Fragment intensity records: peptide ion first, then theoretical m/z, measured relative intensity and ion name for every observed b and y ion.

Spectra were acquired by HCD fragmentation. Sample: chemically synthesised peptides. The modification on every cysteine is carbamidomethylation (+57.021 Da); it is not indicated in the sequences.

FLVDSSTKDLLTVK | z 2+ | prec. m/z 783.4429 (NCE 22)
147.113 = 17% (y1); 246.181 = 16% (y2); 261.160 = 48% (b2); 347.229 = 18% (y3)
360.228 = 10% (b3); 460.313 = 6% (y4); 475.255 = 15% (b4); 546.319 = 10% (y10²⁺)
573.397 = 29% (y5); 603.832 = 27% (y11²⁺); 653.367 = 100% (y12²⁺); 660.856 = 7% (b12²⁺)
688.424 = 9% (y6); 709.909 = 19% (y13²⁺); 816.519 = 7% (y7); 917.567 = 10% (y8)
993.489 = 20% (b9); 1004.599 = 15% (y9); 1091.631 = 23% (y10); 1106.573 = 7% (b10)
1206.658 = 29% (y11); 1219.657 = 10% (b11); 1305.726 = 16% (y12); 1320.705 = 6% (b12)
1419.773 = 10% (b13)

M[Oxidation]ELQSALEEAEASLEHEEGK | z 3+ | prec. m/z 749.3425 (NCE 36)
147.113 = 19% (y1); 204.134 = 40% (y2); 277.085 = 100% (b2); 333.177 = 19% (y3)
390.169 = 96% (b3); 462.219 = 40% (y4); 464.722 = 8% (y8²⁺); 500.241 = 12% (y9²⁺)
518.228 = 13% (b4); 599.278 = 95% (y5); 600.281 = 33% (y11²⁺); 605.260 = 14% (b5)
676.297 = 26% (b6); 728.321 = 41% (y6); 729.323 = 19% (y13²⁺); 789.381 = 19% (b7)
821.384 = 3% (y15²⁺); 841.405 = 37% (y7); 918.424 = 16% (b8); 928.437 = 61% (y8)
999.474 = 68% (y9); 1128.517 = 32% (y10); 1199.554 = 45% (y11); 1328.596 = 26% (y12)
1457.639 = 14% (y13); 1570.723 = 5% (y14); 1641.760 = 5% (y15)

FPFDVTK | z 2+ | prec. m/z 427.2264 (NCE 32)
147.113 = 20% (y1); 245.128 = 20% (b2); 248.160 = 30% (y2); 347.229 = 24% (y3)
353.692 = 100% (y6²⁺); 392.197 = 2% (b3); 462.256 = 37% (y4); 507.224 = 4% (b4)
609.324 = 83% (y5); 706.377 = 57% (y6)

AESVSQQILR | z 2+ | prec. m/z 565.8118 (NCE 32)
175.119 = 23% (y1); 201.087 = 31% (b2); 288.119 = 16% (b3); 288.203 = 10% (y2)
387.187 = 2% (b4); 401.287 = 8% (y3); 529.346 = 13% (y4); 657.404 = 15% (y5)
744.436 = 100% (y6); 843.505 = 21% (y7); 930.537 = 73% (y8); 1059.579 = 2% (y9)

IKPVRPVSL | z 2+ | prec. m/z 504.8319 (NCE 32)
132.102 = 1% (y1); 219.134 = 2% (y2); 242.186 = 5% (b2); 384.242 = 8% (y7²⁺)
415.255 = 1% (y4); 448.290 = 4% (y8²⁺); 571.356 = 2% (y5); 670.425 = 3% (y6)
767.477 = 100% (y7)

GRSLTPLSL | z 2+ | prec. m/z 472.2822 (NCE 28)
132.102 = 50% (y1); 214.130 = 1% (b2); 219.134 = 75% (y2); 258.150 = 2% (b5²⁺)
306.677 = 30% (b6²⁺); 332.218 = 2% (y3); 363.219 = 11% (b7²⁺); 406.735 = 17% (b8²⁺)
414.246 = 8% (b4); 429.271 = 13% (y4); 443.771 = 2% (y8²⁺); 515.294 = 45% (b5)
530.318 = 2% (y5); 725.430 = 100% (b7); 812.462 = 33% (b8)

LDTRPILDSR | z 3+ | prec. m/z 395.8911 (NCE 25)
175.119 = 2% (y1); 229.118 = 7% (b2); 262.151 = 56% (y2); 292.164 = 2% (b5²⁺)
350.703 = 1% (y6²⁺); 377.178 = 8% (y3); 428.754 = 2% (y7²⁺); 479.277 = 85% (y8²⁺)
486.267 = 2% (b4); 490.262 = 6% (y4); 536.791 = 100% (y9²⁺); 696.404 = 20% (b6)
700.399 = 6% (y6)

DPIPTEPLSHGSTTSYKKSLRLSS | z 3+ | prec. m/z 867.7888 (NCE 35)
213.087 = 72% (b2); 326.171 = 25% (b3); 462.267 = 5% (y4); 662.383 = 22% (y6)
757.912 = 15% (y14²⁺); 790.478 = 21% (y7); 826.442 = 27% (y15²⁺); 869.958 = 35% (y16²⁺)
906.444 = 5% (b17²⁺); 918.573 = 8% (y8); 926.500 = 6% (y17²⁺); 975.026 = 100% (y18²⁺)
1039.547 = 11% (y19²⁺); 1081.636 = 4% (y9); 1090.071 = 17% (y20²⁺); 1138.598 = 80% (y21²⁺)
1168.668 = 9% (y10); 1370.764 = 5% (y12); 1514.817 = 12% (y14)

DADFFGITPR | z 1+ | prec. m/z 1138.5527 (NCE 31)
175.119 = 10% (y1); 272.172 = 15% (y2); 302.098 = 8% (b3); 373.219 = 6% (y3)
449.167 = 10% (b4); 543.325 = 4% (y5); 596.235 = 7% (b5); 653.257 = 19% (b6)
690.393 = 4% (y6); 766.341 = 6% (b7); 837.462 = 100% (y7); 867.388 = 4% (b8)
952.489 = 4% (y8); 1023.526 = 48% (y9)

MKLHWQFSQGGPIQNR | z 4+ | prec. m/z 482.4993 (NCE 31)
175.119 = 14% (y1); 260.143 = 2% (b2); 289.162 = 13% (y2); 314.182 = 34% (y5²⁺)
342.693 = 2% (y6²⁺); 353.513 = 2% (b8³⁺); 412.715 = 3% (b6²⁺); 415.206 = 3% (b10³⁺)
417.220 = 100% (y3); 486.250 = 14% (b7²⁺); 510.286 = 9% (b4); 529.766 = 21% (b8²⁺)
530.305 = 49% (y4); 593.795 = 9% (b9²⁺); 622.306 = 9% (b10²⁺); 627.357 = 52% (y5)
650.816 = 28% (b11²⁺); 684.379 = 7% (y6); 696.365 = 2% (b5); 741.400 = 8% (y7)
824.424 = 6% (b6); 971.492 = 4% (b7); 1058.524 = 3% (b8)

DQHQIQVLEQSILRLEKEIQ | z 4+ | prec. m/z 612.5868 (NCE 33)
147.076 = 39% (y1); 244.093 = 4% (b2); 255.109 = 1% (b4²⁺); 260.160 = 25% (y2)
311.651 = 10% (b5²⁺); 375.680 = 51% (b6²⁺); 381.152 = 10% (b3); 389.203 = 3% (y3)
425.214 = 28% (b7²⁺); 481.756 = 4% (b8²⁺); 509.210 = 39% (b4); 514.809 = 10% (y8²⁺)
517.298 = 8% (y4); 533.642 = 3% (y13³⁺); 546.278 = 2% (b9²⁺); 571.351 = 9% (y9²⁺)
614.867 = 39% (y10²⁺); 622.294 = 42% (b5); 646.341 = 3% (y5); 678.896 = 56% (y11²⁺)
735.418 = 9% (y18³⁺); 743.417 = 100% (y12²⁺); 750.353 = 54% (b6); 759.425 = 2% (y6)
799.959 = 63% (y13²⁺); 913.523 = 3% (y15²⁺); 915.526 = 2% (y7); 962.505 = 2% (b8)
1028.610 = 3% (y8); 1141.694 = 1% (y9); 1228.726 = 2% (y10)

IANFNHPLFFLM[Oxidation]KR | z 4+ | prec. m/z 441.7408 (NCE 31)
175.119 = 46% (y1); 185.128 = 100% (b2); 282.170 = 14% (y4²⁺); 299.171 = 6% (b3)
303.214 = 18% (y2); 355.705 = 19% (y5²⁺); 356.541 = 7% (y8³⁺); 402.227 = 12% (y9³⁺)
429.239 = 20% (y6²⁺); 450.249 = 44% (y3); 485.781 = 6% (y7²⁺); 489.264 = 19% (y11³⁺)
527.278 = 20% (y12³⁺); 534.307 = 75% (y8²⁺); 550.957 = 11% (y13³⁺); 563.333 = 56% (y4)
602.837 = 34% (y9²⁺); 659.858 = 33% (y10²⁺); 710.402 = 47% (y5); 733.392 = 47% (y11²⁺)
790.414 = 25% (y12²⁺); 794.394 = 5% (b7); 857.470 = 32% (y6); 970.554 = 8% (y7)
1067.607 = 62% (y8); 1204.666 = 4% (y9)

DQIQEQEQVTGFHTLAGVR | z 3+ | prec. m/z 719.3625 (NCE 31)
175.119 = 8% (y1); 244.093 = 100% (b2); 331.209 = 8% (y3); 357.177 = 16% (b3)
377.222 = 5% (y7²⁺); 402.246 = 11% (y4); 479.267 = 4% (y9²⁺); 485.235 = 3% (b4)
515.330 = 7% (y5); 529.791 = 13% (y10²⁺); 579.325 = 7% (y11²⁺); 614.278 = 5% (b5)
616.378 = 16% (y6); 643.354 = 6% (y12²⁺); 707.875 = 11% (y13²⁺); 753.437 = 17% (y7)
771.905 = 11% (y14²⁺); 836.426 = 19% (y15²⁺); 900.455 = 16% (y16²⁺); 956.997 = 8% (y17²⁺)
957.526 = 30% (y9); 1058.574 = 43% (y10); 1157.643 = 14% (y11); 1285.701 = 9% (y12)
1414.744 = 6% (y13)

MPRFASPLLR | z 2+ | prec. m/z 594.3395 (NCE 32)
175.119 = 100% (y1); 288.203 = 6% (y2); 385.202 = 18% (b3); 394.200 = 16% (b7²⁺)
450.742 = 5% (b8²⁺); 480.293 = 32% (y8²⁺); 498.340 = 15% (y4); 507.284 = 4% (b9²⁺)
528.819 = 18% (y9²⁺); 532.270 = 4% (b4); 656.409 = 24% (y6); 690.339 = 25% (b6)
803.477 = 57% (y7); 900.476 = 57% (b8); 1013.560 = 50% (b9)